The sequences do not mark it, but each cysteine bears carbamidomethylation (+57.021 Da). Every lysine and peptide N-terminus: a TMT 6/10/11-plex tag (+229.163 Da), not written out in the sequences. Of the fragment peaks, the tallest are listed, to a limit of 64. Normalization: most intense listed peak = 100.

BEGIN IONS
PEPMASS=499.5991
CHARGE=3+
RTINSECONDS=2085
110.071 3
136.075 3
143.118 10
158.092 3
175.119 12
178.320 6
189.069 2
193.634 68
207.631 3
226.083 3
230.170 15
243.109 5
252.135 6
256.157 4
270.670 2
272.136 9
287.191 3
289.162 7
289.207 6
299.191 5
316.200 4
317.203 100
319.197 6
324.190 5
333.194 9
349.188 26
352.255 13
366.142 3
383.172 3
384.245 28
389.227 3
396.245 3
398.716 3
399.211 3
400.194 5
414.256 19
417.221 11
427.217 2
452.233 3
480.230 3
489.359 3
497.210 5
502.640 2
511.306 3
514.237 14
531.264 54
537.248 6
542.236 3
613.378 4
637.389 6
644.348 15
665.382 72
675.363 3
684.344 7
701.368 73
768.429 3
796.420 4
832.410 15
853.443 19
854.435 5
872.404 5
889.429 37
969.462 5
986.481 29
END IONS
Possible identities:
- SPPPGMGLNQNR [99%]
Modifications: only the fixed ones; Elemental formula: C60[13C]4H106N19[15N]O19S; Error: -0.9 ppm; Explained intensity: 74%; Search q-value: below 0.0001
Labelled peaks: {"y1-NH3": 158.092, "y1": 175.119, "internal GM": 189.069, "cleaved tag": 230.170, "internal NQ": 243.109, "internal PPG": 252.135, "y2-NH3": 272.136, "y2": 289.162, "a1": 289.207, "b1": 317.203, "internal PPPG": 349.188, "internal PPGM": 383.172, "b2-H2O": 396.245, "y3-H2O": 399.211, "y3-NH3": 400.194, "b2": 414.256, "y3": 417.221, "internal PPPGM": 480.230, "b3": 511.306, "y4-NH3": 514.237, "y4": 531.264, "internal PPPGMG": 537.248, "a5": 637.389, "y5": 644.348, "b5": 665.382, "y6-NH3": 684.344, "y6": 701.368, "a6": 768.429, "b6": 796.420, "y7": 832.410, "b7": 853.443, "y8-NH3": 872.404, "y8": 889.429, "y9-NH3": 969.462, "y9": 986.481}

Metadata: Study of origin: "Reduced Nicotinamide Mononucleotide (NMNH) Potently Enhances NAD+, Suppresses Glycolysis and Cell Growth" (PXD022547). The sample derives from Homo sapiens. Proteins extracted in 8 M urea, reduced, alkylated, trypsin digested 14 h, TMT sixplex labelled, pooled, desalted, HPLC fractionated; nano-LC-MS/MS on Orbitrap Fusion Lumos in data-dependent acquisition. The protease here was trypsin. Measured on Orbitrap Fusion Lumos (HCD).